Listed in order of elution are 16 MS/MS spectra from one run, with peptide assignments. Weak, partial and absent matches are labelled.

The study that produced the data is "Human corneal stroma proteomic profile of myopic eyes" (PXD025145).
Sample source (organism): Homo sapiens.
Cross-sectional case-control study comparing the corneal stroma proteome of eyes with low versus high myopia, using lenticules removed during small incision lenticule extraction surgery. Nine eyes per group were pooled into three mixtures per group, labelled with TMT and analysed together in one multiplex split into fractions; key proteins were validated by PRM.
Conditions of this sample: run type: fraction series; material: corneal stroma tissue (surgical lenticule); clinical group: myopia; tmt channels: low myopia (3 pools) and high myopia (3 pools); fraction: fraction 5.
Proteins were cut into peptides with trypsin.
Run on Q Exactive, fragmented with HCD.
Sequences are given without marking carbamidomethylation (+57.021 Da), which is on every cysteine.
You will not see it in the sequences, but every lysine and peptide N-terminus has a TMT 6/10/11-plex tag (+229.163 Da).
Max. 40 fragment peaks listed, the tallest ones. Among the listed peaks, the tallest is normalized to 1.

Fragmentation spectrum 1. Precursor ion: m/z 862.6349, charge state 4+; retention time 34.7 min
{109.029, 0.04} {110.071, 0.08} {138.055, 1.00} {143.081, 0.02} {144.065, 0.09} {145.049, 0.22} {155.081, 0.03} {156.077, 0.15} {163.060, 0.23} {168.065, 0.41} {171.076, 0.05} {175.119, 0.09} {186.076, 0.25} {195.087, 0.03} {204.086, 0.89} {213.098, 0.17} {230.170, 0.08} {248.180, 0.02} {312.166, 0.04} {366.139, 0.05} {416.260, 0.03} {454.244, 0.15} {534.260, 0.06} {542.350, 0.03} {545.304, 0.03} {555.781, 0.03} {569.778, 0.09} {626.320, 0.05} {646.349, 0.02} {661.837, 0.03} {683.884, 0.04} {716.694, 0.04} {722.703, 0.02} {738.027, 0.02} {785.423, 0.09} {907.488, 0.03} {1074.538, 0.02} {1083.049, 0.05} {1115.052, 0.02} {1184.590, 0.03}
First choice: unidentified
Precursor neutral mass: 3446.510 Da

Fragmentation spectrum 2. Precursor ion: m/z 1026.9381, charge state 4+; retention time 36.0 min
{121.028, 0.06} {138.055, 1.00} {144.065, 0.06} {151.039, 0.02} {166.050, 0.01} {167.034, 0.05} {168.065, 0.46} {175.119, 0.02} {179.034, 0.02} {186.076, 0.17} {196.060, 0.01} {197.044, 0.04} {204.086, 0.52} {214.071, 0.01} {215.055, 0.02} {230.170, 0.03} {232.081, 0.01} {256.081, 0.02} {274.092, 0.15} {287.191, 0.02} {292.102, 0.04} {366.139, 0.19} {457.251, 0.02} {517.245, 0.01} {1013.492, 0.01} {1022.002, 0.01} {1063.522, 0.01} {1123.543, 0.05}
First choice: unassigned
Precursor neutral mass: 4103.723 Da

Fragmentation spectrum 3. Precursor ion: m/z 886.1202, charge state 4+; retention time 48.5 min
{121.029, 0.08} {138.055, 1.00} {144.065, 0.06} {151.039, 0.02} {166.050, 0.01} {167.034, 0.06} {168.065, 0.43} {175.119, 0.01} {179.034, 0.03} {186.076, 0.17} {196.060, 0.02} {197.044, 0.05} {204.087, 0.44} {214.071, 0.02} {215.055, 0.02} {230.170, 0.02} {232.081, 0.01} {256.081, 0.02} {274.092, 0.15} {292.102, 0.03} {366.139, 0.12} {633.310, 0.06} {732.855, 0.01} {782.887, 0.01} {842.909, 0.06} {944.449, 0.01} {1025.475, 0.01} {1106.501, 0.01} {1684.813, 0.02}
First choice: NFTAADWGQSR plus an N-glycan near 2060 Da; its composition is open
Estimated probability: 0.90
Precursor neutral mass: 3540.452 Da
Marked peaks: 138.06: oxonium HexNAc fragment, 144.07: oxonium HexNAc fragment, 168.07: oxonium HexNAc-2H2O, 175.12: y(1), 186.08: oxonium HexNAc-H2O, 204.09: oxonium HexNAc, 230.17: whole tag, 274.09: oxonium NeuAc-H2O, 292.10: oxonium NeuAc, 366.14: oxonium HexHexNAc, 633.31: y(5), 842.91: Y1 2+, 944.45: Y2 2+, 1025.48: Y3 2+, 1106.50: Y4 2+, 1684.81: Y1

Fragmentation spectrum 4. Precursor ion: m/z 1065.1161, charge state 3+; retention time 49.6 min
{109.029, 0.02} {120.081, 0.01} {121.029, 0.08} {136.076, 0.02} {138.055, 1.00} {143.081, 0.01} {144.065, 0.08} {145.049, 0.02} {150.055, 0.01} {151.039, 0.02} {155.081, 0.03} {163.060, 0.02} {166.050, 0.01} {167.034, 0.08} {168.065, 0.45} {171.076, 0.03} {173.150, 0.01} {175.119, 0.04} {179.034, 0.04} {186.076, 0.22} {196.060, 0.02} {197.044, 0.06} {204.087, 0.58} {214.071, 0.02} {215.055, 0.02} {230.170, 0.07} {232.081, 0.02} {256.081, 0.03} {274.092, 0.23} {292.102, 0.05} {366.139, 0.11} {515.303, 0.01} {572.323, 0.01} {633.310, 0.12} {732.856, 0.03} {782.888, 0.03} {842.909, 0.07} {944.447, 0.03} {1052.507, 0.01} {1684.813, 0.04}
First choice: N[+1710.5977]FTAADWGQSR via the M+1 peak
Estimated probability: 0.90
Modifications: an N-glycan of composition HexNAc3Hex5NeuAc1 on N1
Bond coverage: 2 of 10
Species: Homo sapiens
Precursor neutral mass: 3192.326 Da (M+1 peak)
Order taken from the database: N1-D6, W7-S10
Marked peaks: 120.08: imm(F), 138.06: oxonium HexNAc fragment, 143.08: int. AA, 144.07: oxonium HexNAc fragment, 168.07: oxonium HexNAc-2H2O, 175.12: y(1), 186.08: oxonium HexNAc-H2O, 204.09: oxonium HexNAc, 230.17: whole tag, 274.09: oxonium NeuAc-H2O, 292.10: oxonium NeuAc, 366.14: oxonium HexHexNAc, 633.31: y(5), 842.91: Y1 2+, 944.45: Y2 2+, 1684.81: Y1

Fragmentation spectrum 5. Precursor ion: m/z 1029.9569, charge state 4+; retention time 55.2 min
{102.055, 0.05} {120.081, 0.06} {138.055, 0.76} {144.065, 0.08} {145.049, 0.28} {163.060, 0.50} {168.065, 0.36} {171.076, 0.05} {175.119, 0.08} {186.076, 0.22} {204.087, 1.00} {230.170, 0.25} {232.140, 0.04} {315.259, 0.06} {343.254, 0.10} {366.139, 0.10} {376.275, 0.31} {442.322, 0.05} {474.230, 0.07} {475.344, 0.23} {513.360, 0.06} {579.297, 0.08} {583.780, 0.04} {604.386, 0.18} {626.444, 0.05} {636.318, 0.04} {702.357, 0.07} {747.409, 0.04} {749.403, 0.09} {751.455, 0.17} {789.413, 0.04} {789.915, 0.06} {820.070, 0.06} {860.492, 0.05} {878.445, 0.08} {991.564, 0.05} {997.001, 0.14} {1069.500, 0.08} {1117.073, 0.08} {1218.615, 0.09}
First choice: FSDGLESNSSTQFEVK with an N-glycan of about 1882 Da, composition not settled, taking the precursor as the M+2 isotope peak
Estimated probability: 0.90
Precursor neutral mass: 4115.798 Da
Marked peaks: 102.06: imm(E), 120.08: imm(F), 138.06: oxonium HexNAc fragment, 144.07: oxonium HexNAc fragment, 168.07: oxonium HexNAc-2H2O, 186.08: oxonium HexNAc-H2O, 204.09: oxonium HexNAc, 230.17: whole tag, 366.14: oxonium HexHexNAc, 376.28: y(1), 475.34: y(2), 579.30: b(3), 604.39: y(3), 636.32: b(4), 749.40: b(5), 751.46: y(4), 878.45: b(6), 1117.07: Y0 2+, 1218.62: Y1 2+

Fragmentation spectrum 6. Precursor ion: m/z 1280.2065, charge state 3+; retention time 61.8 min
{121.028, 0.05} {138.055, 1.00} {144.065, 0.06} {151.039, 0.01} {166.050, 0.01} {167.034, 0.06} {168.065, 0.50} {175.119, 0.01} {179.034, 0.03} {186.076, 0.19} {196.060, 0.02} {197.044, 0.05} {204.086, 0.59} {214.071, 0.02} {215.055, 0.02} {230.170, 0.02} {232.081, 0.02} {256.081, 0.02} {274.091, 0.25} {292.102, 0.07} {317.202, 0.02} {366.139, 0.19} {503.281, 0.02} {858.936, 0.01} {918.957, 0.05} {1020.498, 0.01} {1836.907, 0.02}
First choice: SWPAVGN[+2204.7724]CSSALR
Estimated probability: 0.90
Modifications: an N-glycan of composition HexNAc4Hex5NeuAc2 on N7
Bond coverage: 3 of 12
Species: Homo sapiens
Precursor neutral mass: 3837.598 Da
Order taken from the database: P3-L12
Marked peaks: 138.06: oxonium HexNAc fragment, 144.07: oxonium HexNAc fragment, 168.07: oxonium HexNAc-2H2O, 175.12: y(1), 186.08: oxonium HexNAc-H2O, 204.09: oxonium HexNAc, 230.17: whole tag, 274.09: oxonium NeuAc-H2O, 292.10: oxonium NeuAc, 317.20: b(1), 366.14: oxonium HexHexNAc, 503.28: b(2), 918.96: Y1 2+, 1020.50: Y2 2+, 1836.91: Y1

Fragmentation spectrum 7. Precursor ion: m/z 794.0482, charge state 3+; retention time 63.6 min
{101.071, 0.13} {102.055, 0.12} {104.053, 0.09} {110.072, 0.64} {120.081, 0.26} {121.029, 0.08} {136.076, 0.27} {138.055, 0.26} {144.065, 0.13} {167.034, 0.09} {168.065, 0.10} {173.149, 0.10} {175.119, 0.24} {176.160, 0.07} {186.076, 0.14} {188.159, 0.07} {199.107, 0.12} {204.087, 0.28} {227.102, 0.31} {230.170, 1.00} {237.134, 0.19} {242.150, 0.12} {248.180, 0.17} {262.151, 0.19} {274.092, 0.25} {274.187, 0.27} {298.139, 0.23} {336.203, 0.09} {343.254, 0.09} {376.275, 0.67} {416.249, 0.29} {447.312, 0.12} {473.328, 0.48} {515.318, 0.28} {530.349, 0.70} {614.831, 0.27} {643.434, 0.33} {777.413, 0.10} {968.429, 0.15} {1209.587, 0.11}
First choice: unknown
Precursor neutral mass: 2379.123 Da

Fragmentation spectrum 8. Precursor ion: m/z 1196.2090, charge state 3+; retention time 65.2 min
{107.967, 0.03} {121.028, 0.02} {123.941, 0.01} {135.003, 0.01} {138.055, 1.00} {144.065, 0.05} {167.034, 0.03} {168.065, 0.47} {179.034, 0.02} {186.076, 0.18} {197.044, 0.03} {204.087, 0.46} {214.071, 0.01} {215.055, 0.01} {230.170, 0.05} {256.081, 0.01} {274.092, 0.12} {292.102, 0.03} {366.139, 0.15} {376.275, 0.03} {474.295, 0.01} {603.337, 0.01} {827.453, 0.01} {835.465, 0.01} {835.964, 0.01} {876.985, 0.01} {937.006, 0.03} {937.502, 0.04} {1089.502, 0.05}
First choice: MLEAYNLTEK carrying about 1915 Da of N-glycan of unsettled composition, taking the precursor as the M+2 isotope peak
Estimated probability: 0.90
Precursor neutral mass: 3585.605 Da
Marked peaks: 138.06: oxonium HexNAc fragment, 144.07: oxonium HexNAc fragment, 168.07: oxonium HexNAc-2H2O, 186.08: oxonium HexNAc-H2O, 204.09: oxonium HexNAc, 230.17: whole tag, 366.14: oxonium HexHexNAc, 376.28: y(1), 474.30: b(2), 603.34: b(3), 835.47: Y0 2+, 835.96: Y0 2+ 13C, 937.01: Y1 2+, 937.50: Y1 2+ 13C

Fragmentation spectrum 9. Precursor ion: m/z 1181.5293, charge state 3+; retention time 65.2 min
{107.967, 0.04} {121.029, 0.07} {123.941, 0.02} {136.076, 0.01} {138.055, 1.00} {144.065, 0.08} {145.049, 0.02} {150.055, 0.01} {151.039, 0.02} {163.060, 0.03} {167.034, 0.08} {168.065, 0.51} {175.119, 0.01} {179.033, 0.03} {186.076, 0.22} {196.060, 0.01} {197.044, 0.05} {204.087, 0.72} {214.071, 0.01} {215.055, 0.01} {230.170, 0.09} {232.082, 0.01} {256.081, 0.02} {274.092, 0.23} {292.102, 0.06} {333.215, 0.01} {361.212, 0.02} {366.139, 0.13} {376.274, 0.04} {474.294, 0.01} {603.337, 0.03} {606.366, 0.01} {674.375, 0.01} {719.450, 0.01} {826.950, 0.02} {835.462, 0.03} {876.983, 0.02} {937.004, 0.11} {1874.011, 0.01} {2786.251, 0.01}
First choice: MLEAYN[+1872.6505]LTEK
Estimated probability: 0.90
Modifications: an N-glycan of composition HexNAc3Hex6NeuAc1 on N6
Bond coverage: 7 of 9
Species: Homo sapiens
Precursor neutral mass: 3541.566 Da
Order taken from the database: Y5-N6, T8-E9
Marked peaks: 136.08: imm(Y), 138.06: oxonium HexNAc fragment, 144.07: oxonium HexNAc fragment, 168.07: oxonium HexNAc-2H2O, 186.08: oxonium HexNAc-H2O, 204.09: oxonium HexNAc, 230.17: whole tag, 274.09: oxonium NeuAc-H2O, 292.10: oxonium NeuAc, 333.22: a(1), 361.21: b(1), 366.14: oxonium HexHexNAc, 376.27: y(1), 474.29: b(2), 603.34: b(3), 606.37: y(3), 674.38: b(4), 719.45: y(4), 835.46: Y0 2+, 937.00: Y1 2+

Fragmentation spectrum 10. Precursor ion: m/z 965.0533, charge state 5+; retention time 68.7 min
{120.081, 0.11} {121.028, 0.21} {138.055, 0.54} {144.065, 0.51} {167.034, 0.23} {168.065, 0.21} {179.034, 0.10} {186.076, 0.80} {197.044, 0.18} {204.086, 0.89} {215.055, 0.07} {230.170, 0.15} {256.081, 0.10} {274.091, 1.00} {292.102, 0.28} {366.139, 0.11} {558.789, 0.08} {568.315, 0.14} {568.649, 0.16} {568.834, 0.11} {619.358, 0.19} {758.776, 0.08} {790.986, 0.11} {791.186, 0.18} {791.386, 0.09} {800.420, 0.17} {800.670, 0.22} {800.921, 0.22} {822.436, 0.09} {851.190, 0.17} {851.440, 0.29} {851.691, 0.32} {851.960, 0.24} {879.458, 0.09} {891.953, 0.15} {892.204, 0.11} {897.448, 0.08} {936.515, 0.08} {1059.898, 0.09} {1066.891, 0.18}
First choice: unknown
Precursor neutral mass: 4820.230 Da

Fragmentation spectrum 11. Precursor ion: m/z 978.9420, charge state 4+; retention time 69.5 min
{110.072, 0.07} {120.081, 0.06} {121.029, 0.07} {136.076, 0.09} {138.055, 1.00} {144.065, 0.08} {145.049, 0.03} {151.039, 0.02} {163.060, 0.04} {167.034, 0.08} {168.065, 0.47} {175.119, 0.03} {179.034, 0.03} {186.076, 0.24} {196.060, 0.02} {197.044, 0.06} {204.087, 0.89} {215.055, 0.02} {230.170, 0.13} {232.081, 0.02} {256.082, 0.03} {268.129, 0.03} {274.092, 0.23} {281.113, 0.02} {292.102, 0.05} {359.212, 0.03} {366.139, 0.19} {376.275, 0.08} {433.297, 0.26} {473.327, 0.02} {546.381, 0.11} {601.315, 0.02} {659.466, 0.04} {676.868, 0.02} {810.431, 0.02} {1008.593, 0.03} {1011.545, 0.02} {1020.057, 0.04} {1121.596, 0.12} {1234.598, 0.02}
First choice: EAGN[+1872.6505]ITTDGYEILGK via the M+1 peak
Estimated probability: 0.90
Modifications: an N-glycan of composition HexNAc3Hex6NeuAc1 on N4
Bond coverage: 7 of 14
Species: Homo sapiens
Precursor neutral mass: 3911.739 Da (M+1 peak)
Order taken from the database: A2-N4, I5-D8, G9-E11
Marked peaks: 136.08: imm(Y), 138.06: oxonium HexNAc fragment, 144.07: oxonium HexNAc fragment, 168.07: oxonium HexNAc-2H2O, 186.08: oxonium HexNAc-H2O, 204.09: oxonium HexNAc, 230.17: whole tag, 274.09: oxonium NeuAc-H2O, 292.10: oxonium NeuAc, 359.21: b(1), 366.14: oxonium HexHexNAc, 376.28: y(1), 433.30: y(2), 546.38: y(3), 601.32: b(4), 659.47: y(4), 1008.59: y(7), 1020.06: Y0 2+, 1121.60: Y1 2+

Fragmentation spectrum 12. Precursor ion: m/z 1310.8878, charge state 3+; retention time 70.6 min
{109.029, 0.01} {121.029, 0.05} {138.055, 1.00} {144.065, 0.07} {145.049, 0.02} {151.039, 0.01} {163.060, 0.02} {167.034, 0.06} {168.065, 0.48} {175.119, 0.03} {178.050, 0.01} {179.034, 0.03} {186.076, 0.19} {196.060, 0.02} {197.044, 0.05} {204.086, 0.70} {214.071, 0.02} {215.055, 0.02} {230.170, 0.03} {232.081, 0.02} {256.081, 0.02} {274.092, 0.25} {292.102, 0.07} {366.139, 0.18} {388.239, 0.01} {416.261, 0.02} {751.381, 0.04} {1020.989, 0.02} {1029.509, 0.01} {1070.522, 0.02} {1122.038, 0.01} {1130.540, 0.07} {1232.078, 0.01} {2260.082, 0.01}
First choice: GTFTDCALAN[+1872.6505]MTEQIR via the M+1 peak
Estimated probability: 0.90
Modifications: an N-glycan of composition HexNAc3Hex6NeuAc1 on N10
Bond coverage: 4 of 15
Species: Homo sapiens
Precursor neutral mass: 3929.642 Da (M+1 peak)
Order taken from the database: G1-T2, F3-D5, C6-E13, Q14-I15
Marked peaks: 138.06: oxonium HexNAc fragment, 144.07: oxonium HexNAc fragment, 168.07: oxonium HexNAc-2H2O, 175.12: y(1), 186.08: oxonium HexNAc-H2O, 204.09: oxonium HexNAc, 230.17: whole tag, 274.09: oxonium NeuAc-H2O, 292.10: oxonium NeuAc, 366.14: oxonium HexHexNAc, 388.24: b(2), 416.26: y(3), 751.38: b(5), 1130.54: Y1 2+, 1232.08: Y2 2+, 2260.08: Y1

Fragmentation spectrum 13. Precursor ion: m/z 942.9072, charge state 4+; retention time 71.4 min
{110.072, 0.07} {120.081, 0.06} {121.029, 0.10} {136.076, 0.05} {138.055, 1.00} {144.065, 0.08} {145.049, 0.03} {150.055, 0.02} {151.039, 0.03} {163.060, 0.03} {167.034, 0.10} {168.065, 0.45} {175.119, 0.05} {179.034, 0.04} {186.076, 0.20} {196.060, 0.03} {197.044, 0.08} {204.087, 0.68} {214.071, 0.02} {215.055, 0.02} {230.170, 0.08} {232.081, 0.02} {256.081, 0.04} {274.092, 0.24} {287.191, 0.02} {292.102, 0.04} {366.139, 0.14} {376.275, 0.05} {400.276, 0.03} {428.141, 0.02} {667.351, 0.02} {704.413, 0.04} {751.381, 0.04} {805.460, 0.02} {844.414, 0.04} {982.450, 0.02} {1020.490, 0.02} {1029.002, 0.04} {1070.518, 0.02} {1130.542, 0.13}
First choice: GTFTDCALAN[+1710.5977]MTEQIR via the M+1 peak
Estimated probability: 0.90
Modifications: an N-glycan of composition HexNAc3Hex5NeuAc1 on N10
Bond coverage: 4 of 15
Species: Homo sapiens
Precursor neutral mass: 3767.600 Da (M+1 peak)
Order taken from the database: T2-D5, C6-A7, L8-I15
Marked peaks: 120.08: imm(F), 138.06: oxonium HexNAc fragment, 144.07: oxonium HexNAc fragment, 168.07: oxonium HexNAc-2H2O, 175.12: y(1), 186.08: oxonium HexNAc-H2O, 204.09: oxonium HexNAc, 230.17: whole tag, 274.09: oxonium NeuAc-H2O, 287.19: b(1), 292.10: oxonium NeuAc, 366.14: oxonium HexHexNAc, 751.38: b(5), 982.45: b(7), 1029.00: Y0 2+, 1130.54: Y1 2+

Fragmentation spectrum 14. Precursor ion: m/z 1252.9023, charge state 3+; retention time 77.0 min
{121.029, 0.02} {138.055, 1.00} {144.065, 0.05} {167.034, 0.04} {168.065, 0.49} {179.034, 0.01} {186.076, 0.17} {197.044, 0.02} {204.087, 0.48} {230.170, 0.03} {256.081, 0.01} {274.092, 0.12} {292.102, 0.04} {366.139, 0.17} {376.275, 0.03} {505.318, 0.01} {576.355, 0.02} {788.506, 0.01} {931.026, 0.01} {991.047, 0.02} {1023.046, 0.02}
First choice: not identified
Precursor neutral mass: 3755.685 Da

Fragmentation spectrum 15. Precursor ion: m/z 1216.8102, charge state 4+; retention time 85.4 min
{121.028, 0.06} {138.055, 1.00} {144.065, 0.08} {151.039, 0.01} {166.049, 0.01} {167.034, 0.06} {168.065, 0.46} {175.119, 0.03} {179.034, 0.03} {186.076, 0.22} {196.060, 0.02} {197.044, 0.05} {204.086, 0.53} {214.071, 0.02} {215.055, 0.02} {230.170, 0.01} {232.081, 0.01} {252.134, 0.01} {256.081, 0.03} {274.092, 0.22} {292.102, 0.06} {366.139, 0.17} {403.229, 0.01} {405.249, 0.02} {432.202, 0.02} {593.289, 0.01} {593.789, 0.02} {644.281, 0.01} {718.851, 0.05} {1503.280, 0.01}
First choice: no reliable match
Precursor neutral mass: 4863.212 Da

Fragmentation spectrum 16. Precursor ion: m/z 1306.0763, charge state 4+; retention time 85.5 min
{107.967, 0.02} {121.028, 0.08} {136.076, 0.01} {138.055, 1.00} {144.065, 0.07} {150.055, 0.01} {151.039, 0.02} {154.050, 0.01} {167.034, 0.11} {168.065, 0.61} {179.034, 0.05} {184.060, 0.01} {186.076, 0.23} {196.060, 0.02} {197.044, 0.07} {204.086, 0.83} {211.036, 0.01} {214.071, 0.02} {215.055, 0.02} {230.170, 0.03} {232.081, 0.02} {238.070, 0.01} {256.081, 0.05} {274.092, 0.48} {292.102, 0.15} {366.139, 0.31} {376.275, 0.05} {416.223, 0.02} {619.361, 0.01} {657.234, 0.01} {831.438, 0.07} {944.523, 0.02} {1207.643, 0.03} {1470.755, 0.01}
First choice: no reliable match
Precursor neutral mass: 5220.276 Da